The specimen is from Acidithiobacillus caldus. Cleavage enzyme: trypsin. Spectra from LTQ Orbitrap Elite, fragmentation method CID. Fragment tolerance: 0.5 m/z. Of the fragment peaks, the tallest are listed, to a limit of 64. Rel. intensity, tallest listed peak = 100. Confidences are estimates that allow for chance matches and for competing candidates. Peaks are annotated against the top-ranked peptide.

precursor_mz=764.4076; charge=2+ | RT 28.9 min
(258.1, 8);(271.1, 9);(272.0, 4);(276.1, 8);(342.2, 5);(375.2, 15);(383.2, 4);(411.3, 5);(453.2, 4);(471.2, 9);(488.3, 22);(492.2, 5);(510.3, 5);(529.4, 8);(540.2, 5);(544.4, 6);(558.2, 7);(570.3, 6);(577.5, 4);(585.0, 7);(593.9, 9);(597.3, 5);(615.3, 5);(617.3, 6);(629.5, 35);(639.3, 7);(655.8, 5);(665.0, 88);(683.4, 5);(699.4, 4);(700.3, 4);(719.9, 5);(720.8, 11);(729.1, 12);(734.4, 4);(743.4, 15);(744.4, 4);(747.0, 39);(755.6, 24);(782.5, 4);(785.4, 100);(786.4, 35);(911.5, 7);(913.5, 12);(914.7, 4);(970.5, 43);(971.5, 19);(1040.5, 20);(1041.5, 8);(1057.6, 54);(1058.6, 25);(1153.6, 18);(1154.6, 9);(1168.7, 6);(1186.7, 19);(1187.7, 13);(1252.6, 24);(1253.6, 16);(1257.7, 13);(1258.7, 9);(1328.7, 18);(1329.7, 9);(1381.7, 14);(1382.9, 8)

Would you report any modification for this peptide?
Modifications to report: none.

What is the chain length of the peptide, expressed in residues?
Length: 15 residues.

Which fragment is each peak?
258.1 -> y2-H2O, 271.1 -> b3, 276.1 -> y2, 342.2 -> b4, 375.2 -> y3, 453.2 -> b5-H2O, 471.2 -> b5, 488.3 -> y4, 529.4 -> y10 2+, 540.2 -> b6-H2O, 558.2 -> b6, 593.9 -> y11 2+, 597.3 -> b7-H2O, 615.3 -> b7, 617.3 -> y5, 629.5 -> y12 2+, 655.8 -> y13-H2O 2+, 665.0 -> y13 2+, 719.9 -> y14-H2O 2+, 729.1 -> y14 2+, 743.4 -> b8, 744.4 -> b8 iso1, 755.6 -> precursor-H2O 2+, 785.4 -> y7, 786.4 -> y7 iso1, 911.5 -> b10, 913.5 -> y8, 914.7 -> y8 iso1, 970.5 -> y9, 971.5 -> y9 iso1, 1040.5 -> b11, 1041.5 -> b11 iso1, 1057.6 -> y10, 1058.6 -> y10 iso1, 1153.6 -> b12, 1154.6 -> b12 iso1, 1168.7 -> y11-H2O, 1186.7 -> y11, 1187.7 -> y11 iso1, 1252.6 -> b13, 1253.6 -> b13 iso1, 1257.7 -> y12, 1258.7 -> y12 iso1, 1328.7 -> y13, 1329.7 -> y13 iso1, 1381.7 -> b14, 1382.9 -> b14 iso1

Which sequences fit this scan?
* AQAAESGKPAEIVEK	0.99

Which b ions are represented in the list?
b3, b4, b5, b6, b7, b8, b10, b11, b12, b13 and b14.

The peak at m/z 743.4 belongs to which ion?
The annotation at m/z 743.4 is b8, which stands for the first 8 residues (AQAAESGK), charge 1+.

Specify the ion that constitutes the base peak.
Ion y7 is the peak at m/z 785.4: the last 7 residues (PAEIVEK), charge 1+.

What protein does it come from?
Elongation factor Ts (tsf, A0A1E7YJL2), residues 207 to 221.